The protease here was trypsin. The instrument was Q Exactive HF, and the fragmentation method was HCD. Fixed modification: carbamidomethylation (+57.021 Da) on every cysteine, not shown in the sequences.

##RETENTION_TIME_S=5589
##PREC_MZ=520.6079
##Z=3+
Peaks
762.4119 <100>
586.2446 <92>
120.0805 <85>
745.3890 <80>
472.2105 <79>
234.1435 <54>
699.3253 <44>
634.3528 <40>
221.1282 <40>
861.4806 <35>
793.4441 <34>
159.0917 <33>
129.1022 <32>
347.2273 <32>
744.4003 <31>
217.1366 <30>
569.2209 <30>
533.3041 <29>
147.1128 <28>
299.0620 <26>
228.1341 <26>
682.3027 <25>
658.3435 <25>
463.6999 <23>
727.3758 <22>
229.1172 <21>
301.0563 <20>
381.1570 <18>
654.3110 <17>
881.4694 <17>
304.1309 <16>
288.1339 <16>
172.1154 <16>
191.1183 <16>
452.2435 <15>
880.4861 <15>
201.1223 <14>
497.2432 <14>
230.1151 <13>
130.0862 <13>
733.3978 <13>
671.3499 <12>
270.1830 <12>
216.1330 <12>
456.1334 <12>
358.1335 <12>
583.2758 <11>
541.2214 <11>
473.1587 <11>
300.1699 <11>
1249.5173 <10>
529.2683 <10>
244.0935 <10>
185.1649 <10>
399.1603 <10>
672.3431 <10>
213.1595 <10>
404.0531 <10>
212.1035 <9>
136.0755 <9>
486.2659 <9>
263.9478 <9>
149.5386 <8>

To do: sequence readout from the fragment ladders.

Charge 3+ and m/z 520.6079 put the neutral mass of the precursor at 1558.802 Da.

y series, C-terminal end first, starting from the mass of water plus a proton (19.018):
y1 147.1128: +128.0950 = K
y2 234.1435: +87.0307 = S
y3 347.2273: +113.0838 = L/I
y4 533.3041: +186.0768 = W
y5 634.3528: +101.0487 = T
y6 762.4119: +128.0591 = Q
y7 861.4806: +99.0687 = V
Intact peptide (MH+) less the final y ion: 698.33 = an unassigned stretch

b series from the N-terminal end, starting value H+ (1.007):
b2 229.1172: +228.1099 = a gap, perhaps D + L/I, or E + V, or M + P
b? 586.2446: +357.1274 = an unassigned stretch
b? 699.3253: +113.0807 = L/I

Partial sequence: <gap 228.1099><gap 357.1274>LVQTWLSK. Read L as L or I.

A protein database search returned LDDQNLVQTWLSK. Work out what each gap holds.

Gap 228.1099 -> LD (228.111)
Gap 357.1274 -> DQN (357.128)
Whole peptide: calculated 1558.799 Da, measured 1558.802.

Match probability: 0.99
Peak annotations:
y1 +K: 147.11
y2 +S: 234.14
y3 +L: 347.23
y4 +W: 533.30
y5 +T: 634.35
y6 +Q: 762.41
y7 +V: 861.48
b2 +LD: 229.12
b5 +DQN: 586.24
b6 +L: 699.33
y1-H2O: 129.10
y1-NH3: 130.09
y2-H2O: 216.13
y6-H2O: 744.40
y6-NH3: 745.39
b5-NH3: 569.22
b6-NH3: 682.30
a2: 201.12
LV-CO internal: 185.16
LV internal: 213.16
NL internal: 228.13
DQ internal: 244.09
TW internal: 288.13
WL internal: 300.17
DQN internal: 358.13
DDQN internal: 473.16
Imm-W: 159.09